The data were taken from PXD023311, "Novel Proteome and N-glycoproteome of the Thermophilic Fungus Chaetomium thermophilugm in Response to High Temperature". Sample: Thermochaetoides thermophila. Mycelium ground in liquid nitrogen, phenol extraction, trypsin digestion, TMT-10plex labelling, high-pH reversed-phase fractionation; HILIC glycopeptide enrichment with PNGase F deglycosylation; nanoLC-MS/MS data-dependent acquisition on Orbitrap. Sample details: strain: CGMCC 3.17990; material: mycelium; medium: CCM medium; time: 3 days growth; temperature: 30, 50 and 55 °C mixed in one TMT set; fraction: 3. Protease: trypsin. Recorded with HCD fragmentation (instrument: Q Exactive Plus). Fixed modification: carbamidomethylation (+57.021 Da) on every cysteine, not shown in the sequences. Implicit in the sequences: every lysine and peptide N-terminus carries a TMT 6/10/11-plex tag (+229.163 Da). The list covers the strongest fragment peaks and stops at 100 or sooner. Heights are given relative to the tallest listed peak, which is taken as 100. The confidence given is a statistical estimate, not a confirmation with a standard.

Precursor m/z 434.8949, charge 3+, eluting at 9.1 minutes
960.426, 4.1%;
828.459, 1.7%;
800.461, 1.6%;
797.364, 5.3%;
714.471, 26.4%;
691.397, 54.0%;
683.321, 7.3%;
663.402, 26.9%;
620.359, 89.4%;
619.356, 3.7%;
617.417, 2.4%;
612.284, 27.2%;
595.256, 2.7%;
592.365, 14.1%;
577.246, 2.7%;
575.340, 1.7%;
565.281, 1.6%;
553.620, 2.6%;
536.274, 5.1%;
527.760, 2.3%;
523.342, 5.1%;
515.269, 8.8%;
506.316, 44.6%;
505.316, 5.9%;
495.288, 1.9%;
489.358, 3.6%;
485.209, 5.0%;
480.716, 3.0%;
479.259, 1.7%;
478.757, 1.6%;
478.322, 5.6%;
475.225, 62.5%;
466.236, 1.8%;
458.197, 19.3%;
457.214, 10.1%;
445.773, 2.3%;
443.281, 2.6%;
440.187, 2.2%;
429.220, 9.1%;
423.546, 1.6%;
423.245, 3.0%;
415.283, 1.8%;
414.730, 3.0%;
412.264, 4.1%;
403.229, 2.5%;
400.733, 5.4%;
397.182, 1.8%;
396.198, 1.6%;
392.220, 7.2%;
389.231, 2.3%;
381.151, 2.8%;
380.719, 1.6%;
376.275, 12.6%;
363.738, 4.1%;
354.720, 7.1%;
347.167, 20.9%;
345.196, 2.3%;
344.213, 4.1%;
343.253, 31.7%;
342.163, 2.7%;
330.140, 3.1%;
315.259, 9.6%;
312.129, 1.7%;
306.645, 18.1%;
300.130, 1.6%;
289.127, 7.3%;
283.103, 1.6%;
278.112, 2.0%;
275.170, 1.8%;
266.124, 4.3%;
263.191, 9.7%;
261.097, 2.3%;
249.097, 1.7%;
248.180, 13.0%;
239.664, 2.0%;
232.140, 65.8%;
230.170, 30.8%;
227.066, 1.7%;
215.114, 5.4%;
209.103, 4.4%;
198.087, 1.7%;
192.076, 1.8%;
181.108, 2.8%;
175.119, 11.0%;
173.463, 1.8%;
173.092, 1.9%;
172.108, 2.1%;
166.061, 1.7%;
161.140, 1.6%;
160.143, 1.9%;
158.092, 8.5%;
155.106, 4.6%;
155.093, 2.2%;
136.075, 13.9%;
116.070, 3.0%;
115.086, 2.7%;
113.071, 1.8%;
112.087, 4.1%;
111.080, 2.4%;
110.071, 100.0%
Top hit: LYNAHQDGR
Probability correct: 99%
Runners-up: none
Modifications: only the fixed ones; Monoisotopic mass: 1301.6679 Da; Precursor error: -3.9 ppm; Explained intensity: 77%; Protein: Cellular morphogenesis protein (CTHT_0003490, G0RZM5); Location: 307-315; Neutral mass: 1301.663 Da; Residues the ladder does not order: none
Peak labels: 175.119 y1+, 232.140 y2+, 347.167 y3+, 475.225 y4+, 612.284 y5+, 306.645 y5++, 683.321 y6+, 342.163 y6++, 797.364 y7+, 960.426 y8+, 480.716 y8++, 343.253 b1+, 506.316 b2+, 620.359 b3+, 691.397 b4+, 828.459 b5+, 414.730 b5++, 478.757 b6++, 536.274 b7++, 158.092 y1-NH3+, 215.114 y2-NH3+, 330.140 y3-NH3+, 457.214 y4-H2O+, 458.197 y4-NH3+, 595.256 y5-NH3+, 527.760 b7-NH3++, 315.259 a1+, 478.322 a2+, 592.365 a3+, 663.402 a4+, 800.461 a5+, 429.220 precursor-NH3+++, 181.108 AH-CO internal, 209.103 AH internal, 266.124 HQ internal, 278.112 YN internal, 381.151 HQD internal, 110.071 immonium H, 112.087 immonium R-NH3, 136.075 immonium Y, 230.170 intact tag, 479.259 b6++ iso1